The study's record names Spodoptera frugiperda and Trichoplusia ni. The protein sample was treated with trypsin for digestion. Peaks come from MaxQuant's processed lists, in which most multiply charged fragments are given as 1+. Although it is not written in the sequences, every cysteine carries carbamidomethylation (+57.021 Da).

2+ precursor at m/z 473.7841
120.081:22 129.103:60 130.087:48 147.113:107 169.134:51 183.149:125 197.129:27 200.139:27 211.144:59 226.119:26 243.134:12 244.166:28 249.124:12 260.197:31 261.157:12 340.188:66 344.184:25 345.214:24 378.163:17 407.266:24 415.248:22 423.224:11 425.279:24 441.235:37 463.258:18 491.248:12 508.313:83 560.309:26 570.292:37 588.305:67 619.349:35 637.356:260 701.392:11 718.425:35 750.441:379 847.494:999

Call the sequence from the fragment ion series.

Charge 2+ and m/z 473.7841 put the neutral mass of the precursor at 945.554 Da.

y series | from C-terminus | start H2O + H+ (19.018):
y1 147.113: +128.095 = K
y2 260.197: +113.084 = L/I
y3 407.266: +147.069 = F
y4 508.313: +101.047 = T
y5 637.356: +129.043 = E
y6 750.441: +113.085 = L/I
y7 847.494: +97.053 = P
Remainder from the last y ion to MH+: 99.07 = V

Peptide match VPLETFIK; calc. mass 945.554 Da. The mass differences alone cannot distinguish L from I.

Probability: 99%
Labelled peaks: 120.081 (F immonium), 129.103 (y1-H2O), 130.087 (y1-NH3), 147.113 (y1), 169.134 (a2), 183.149 (internal-PL-CO), 197.129 (b2), 211.144 (internal-PL), 243.134 (internal-LE), 249.124 (internal-TF), 260.197 (y2), 340.188 (internal-PLE), 344.184 (internal-LET), 407.266 (y3), 415.248 (y7-H2O++), 441.235 (internal-PLET), 491.248 (internal-LETF), 508.313 (y4), 588.305 (internal-PLETF), 619.349 (y5-H2O), 637.356 (y5), 701.392 (internal-PLETFI), 750.441 (y6), 847.494 (y7)